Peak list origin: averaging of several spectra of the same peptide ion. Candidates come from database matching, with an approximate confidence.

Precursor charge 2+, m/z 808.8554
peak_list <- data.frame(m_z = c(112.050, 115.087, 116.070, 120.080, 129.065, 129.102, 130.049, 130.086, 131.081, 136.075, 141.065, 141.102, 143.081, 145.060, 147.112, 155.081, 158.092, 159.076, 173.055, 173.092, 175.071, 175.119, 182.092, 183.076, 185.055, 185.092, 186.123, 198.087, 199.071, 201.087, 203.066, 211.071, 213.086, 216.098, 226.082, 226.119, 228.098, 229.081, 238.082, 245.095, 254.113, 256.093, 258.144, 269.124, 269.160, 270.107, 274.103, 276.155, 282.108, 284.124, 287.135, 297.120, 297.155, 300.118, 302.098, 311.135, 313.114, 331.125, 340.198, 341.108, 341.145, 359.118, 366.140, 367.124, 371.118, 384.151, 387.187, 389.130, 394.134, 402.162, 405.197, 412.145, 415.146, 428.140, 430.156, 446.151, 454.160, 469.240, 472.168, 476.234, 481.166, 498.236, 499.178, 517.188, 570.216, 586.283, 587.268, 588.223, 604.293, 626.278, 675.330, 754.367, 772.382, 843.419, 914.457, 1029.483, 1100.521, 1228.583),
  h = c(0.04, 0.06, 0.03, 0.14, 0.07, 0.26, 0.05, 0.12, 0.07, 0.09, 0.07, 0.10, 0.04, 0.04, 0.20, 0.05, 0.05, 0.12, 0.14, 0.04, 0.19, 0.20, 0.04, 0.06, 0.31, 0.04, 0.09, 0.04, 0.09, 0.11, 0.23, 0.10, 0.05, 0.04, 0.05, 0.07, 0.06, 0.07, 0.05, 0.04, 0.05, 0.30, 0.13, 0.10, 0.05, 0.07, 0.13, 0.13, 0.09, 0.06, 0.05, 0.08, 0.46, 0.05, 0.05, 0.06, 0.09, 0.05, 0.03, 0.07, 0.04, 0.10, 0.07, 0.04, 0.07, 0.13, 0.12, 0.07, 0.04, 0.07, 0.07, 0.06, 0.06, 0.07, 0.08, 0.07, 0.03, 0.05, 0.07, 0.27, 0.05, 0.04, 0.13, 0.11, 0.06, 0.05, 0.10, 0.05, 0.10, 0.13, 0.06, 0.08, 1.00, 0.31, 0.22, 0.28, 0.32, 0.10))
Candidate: DSADGAADAAPAQAEEK [0.99]
Modified residues: none | Protein match: Dihydrolipoyllysine-residue acetyltransferase component of pyruvate dehydrogenase complex (aceF, P06959) | Organism: Escherichia coli | Residues whose order the peaks leave open: D1-S2
Annotation: 147.11: y1; 276.16: y2; 405.20: y3; 476.23: y4; 604.29: y5; 675.33: y6; 772.38: y7; 843.42: y8; 914.46: y9; 1029.48: y10; 1100.52: y11; 586.28: y12(2+); 1228.58: y13; 203.07: b2; 274.10: b3; 389.13: b4; 446.15: b5; 517.19: b6; 588.22: b7; 129.10: y1-H2O; 130.09: y1-NH3; 258.14: y2-H2O; 387.19: y3-H2O; 587.27: y5-NH3; 754.37: y7-H2O; 185.06: b2-H2O; 256.09: b3-H2O; 371.12: b4-H2O; 428.14: b5-H2O; 499.18: b6-H2O; 570.22: b7-H2O; 175.07: a2; 115.09: int. AA-CO; 129.07: int. GA; 131.08: int. SA-CO; 141.07: int. SA-H2O; 143.08: int. AA; 145.06: int. DG-CO; 159.08: int. SA; 173.06: int. DG; 173.09: int. AE-CO; 183.08: int. AE-H2O; 201.09: int. AE; 297.16: int. PAQ; 331.13: int. SADG; 626.28: int. PAQAEE

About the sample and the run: Organism of origin: Escherichia coli. Fragmentation method: HCD.